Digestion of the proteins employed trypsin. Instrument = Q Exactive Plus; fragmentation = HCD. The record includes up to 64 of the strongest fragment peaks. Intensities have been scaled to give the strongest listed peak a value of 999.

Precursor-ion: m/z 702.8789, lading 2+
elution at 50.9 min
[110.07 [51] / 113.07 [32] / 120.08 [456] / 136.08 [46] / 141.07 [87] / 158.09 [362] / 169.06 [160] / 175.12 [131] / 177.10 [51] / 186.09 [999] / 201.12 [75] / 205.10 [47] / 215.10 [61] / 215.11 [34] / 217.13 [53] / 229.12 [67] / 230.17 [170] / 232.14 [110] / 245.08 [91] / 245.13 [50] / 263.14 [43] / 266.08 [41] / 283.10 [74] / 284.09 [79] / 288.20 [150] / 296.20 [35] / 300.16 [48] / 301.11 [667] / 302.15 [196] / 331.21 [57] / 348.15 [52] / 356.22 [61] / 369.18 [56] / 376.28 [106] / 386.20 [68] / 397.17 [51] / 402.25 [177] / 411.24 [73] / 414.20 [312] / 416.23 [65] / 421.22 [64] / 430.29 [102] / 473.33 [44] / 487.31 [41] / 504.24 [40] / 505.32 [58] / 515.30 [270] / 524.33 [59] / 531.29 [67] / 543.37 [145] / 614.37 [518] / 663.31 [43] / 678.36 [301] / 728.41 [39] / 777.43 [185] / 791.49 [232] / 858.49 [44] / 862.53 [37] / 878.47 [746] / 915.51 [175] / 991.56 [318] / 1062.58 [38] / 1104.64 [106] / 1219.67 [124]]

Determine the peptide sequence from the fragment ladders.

The precursor appears at m/z 702.8789 with charge 2+; its neutral mass is 1403.743 Da.

y-ion ladder, read starting at the C-terminus, from H2O plus a proton (19.018):
y1 175.12: +156.10 = R
y2 232.14: +57.02 = G
y4 402.25: +170.11 = a gap, perhaps A + V, or G + L/I
y5 531.29: +129.04 = E
y6 678.36: +147.07 = F
y7 777.43: +99.07 = V
y8 878.47: +101.04 = T
y9 991.56: +113.09 = L/I
y10 1104.64: +113.08 = L/I
y11 1219.67: +115.03 = D
Step from the final y ion to the whole peptide (MH+): 185.08 = a gap, perhaps A + N, or G + Q

b-ion ladder, read starting at the N-terminus, from a single proton (1.007):
b2 186.09: +185.08 = a gap, perhaps A + N, or G + Q
b3 301.11: +115.02 = D
b4 414.20: +113.09 = L/I

Together the steps give <185.08>DLLTVFE<170.11>GR, with each open stretch written as its mass. Each L may be isoleucine.

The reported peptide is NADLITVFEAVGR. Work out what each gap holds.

185.08 = NA (calculated 185.080)
170.11 = AV (calculated 170.106)
The whole peptide comes to 1403.741 Da, against 1403.743 measured.

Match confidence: secure, 99%
Explained peaks: 120.08 is immonium F | 158.09 is a(2) | 169.06 is b(2)-NH3 | 175.12 is y(1) | 186.09 is b(2) | 201.12 is int. TV | 215.11 is y(2)-NH3 | 229.12 is int. DL | 232.14 is y(2) | 283.10 is b(3)-H2O | 284.09 is b(3)-NH3 | 300.16 is int. ADL | 301.11 is b(3) | 348.15 is int. FEA | 386.20 is a(4) | 397.17 is b(4)-NH3 | 402.25 is y(4) | 414.20 is b(4) | 531.29 is y(5) | 678.36 is y(6) | 777.43 is y(7) | 878.47 is y(8) | 991.56 is y(9) | 1104.64 is y(10) | 1219.67 is y(11)